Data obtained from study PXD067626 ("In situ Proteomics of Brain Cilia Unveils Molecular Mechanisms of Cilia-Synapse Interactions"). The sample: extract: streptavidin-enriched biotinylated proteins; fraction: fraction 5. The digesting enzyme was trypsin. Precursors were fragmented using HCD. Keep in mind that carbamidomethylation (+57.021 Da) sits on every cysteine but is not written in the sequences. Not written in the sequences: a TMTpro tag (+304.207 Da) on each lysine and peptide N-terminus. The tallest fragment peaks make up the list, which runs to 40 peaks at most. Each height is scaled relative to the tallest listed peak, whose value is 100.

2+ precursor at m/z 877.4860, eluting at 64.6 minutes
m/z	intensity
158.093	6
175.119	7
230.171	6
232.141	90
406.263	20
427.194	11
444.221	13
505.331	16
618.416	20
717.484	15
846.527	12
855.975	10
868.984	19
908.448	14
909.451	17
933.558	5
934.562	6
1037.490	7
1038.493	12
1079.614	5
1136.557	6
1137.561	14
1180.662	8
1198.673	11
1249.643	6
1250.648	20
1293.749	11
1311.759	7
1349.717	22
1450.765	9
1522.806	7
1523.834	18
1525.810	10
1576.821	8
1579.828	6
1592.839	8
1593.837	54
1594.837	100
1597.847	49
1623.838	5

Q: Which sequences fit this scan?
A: TVLVESYTLPDGR 99%

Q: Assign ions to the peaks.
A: 175.119 [y1] | 232.141 [y2] | 444.221 [y4] | 908.448 [y8] | 1037.490 [y9] | 1136.557 [y10] | 1249.643 [y11] | 406.263 [b1] | 505.331 [b2] | 618.416 [b3] | 717.484 [b4] | 846.527 [b5] | 933.558 [b6] | 158.093 [y1-NH3] | 427.194 [y4-NH3] | 934.562 [b6 13C]